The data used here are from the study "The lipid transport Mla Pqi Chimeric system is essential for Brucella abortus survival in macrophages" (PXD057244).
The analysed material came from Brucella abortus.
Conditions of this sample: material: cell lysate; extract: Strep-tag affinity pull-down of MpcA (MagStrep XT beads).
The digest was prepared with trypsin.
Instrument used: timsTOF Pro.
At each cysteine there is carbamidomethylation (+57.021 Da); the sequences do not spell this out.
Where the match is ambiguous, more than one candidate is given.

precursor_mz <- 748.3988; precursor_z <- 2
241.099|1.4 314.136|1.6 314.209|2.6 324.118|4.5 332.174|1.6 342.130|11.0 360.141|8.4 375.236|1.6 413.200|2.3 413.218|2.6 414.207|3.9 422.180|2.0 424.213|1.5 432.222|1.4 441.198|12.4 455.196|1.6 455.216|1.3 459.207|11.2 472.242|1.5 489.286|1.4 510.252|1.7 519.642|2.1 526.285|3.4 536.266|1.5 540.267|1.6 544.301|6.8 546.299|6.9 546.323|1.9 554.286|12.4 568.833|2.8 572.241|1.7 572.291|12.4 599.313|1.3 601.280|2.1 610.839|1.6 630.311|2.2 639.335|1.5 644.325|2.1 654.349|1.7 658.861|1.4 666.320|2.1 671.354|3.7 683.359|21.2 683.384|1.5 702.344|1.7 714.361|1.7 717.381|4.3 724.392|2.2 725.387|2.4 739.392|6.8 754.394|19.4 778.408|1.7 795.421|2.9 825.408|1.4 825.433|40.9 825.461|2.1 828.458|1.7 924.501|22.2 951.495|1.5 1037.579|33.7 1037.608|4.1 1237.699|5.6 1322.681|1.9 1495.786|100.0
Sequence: EETVLVAAHGNSLR
Certainty: very high
Precursor mass error: +2.7 ppm | Backbone bonds with an ion: 10 of 13 | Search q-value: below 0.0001 | Protein match: 2,3-bisphosphoglycerate-dependent phosphoglycerate mutase (gpmA, Q576R3) | Residues: 150-163 | Precursor neutral mass: 1494.783 Da
Interpreted peaks: 314.209 -> internal TVL; 342.130 -> b3-H2O; 360.141 -> b3; 375.236 -> y3; 413.218 -> y8++; 441.198 -> b4-H2O; 459.207 -> b4; 489.286 -> y4; 544.301 -> a5; 546.299 -> y5; 554.286 -> b5-H2O; 568.833 -> y11++; 572.291 -> b5; 610.839 -> y12-NH3++; 666.320 -> y6-NH3; 671.354 -> b6; 683.359 -> y6; 724.392 -> b7-H2O; 739.392 -> prec-H2O++; 754.394 -> y7; 795.421 -> b8-H2O; 825.433 -> y8; 924.501 -> y9; 1037.579 -> y10; 1237.699 -> y12; 1495.786 -> prec